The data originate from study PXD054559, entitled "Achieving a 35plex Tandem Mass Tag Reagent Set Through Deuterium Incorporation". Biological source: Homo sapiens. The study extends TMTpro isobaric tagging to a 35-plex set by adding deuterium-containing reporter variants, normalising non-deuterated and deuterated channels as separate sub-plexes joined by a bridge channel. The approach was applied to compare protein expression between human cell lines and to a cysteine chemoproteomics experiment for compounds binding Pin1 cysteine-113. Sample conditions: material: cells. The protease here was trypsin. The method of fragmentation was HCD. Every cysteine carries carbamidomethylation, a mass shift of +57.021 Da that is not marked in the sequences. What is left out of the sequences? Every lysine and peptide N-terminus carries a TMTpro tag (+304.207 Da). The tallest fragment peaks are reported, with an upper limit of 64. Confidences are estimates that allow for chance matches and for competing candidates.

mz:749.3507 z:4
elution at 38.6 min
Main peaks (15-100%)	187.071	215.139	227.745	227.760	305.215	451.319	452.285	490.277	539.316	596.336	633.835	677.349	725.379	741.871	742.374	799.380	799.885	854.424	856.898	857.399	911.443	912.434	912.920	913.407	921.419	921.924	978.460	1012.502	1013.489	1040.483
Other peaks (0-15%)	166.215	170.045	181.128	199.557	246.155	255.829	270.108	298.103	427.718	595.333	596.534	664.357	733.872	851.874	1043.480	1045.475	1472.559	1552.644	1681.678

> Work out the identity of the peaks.
ion	m/z
int(GE)	187.071
cleaved tag	305.215
y1	451.319
b1	452.285
y5^2	490.277
b2	539.316
b3	596.336
y8^2	633.835
y9^2	677.349
b4	725.379
y10^2	741.871
y10^2 isotope	742.374
y11^2	799.380
y11^2 isotope	799.885
b5	854.424
y12^2	856.898
y12^2 isotope	857.399
b6	911.443
y13^2	921.419
y13^2 isotope	921.924
b7	1040.483

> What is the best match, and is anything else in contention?
FSGEEGEIEDDESGTENREEK (prob. 99%)